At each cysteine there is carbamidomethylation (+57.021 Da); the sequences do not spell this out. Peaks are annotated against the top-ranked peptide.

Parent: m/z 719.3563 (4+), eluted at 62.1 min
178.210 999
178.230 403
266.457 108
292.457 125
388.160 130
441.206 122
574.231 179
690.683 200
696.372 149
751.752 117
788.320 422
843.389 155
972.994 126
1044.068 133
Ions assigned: none
Sequences that fit: unassigned
Neutral mass: 2873.396 Da

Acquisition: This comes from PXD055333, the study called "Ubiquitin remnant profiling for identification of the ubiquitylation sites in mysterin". Species: Homo sapiens. Sample conditions: strain: HEK293T; material: cells; extract: K-ε-GG ubiquitin remnant peptide enrichment. Proteins were proteolysed with trypsin. These are HCD spectra acquired on Orbitrap Fusion Lumos.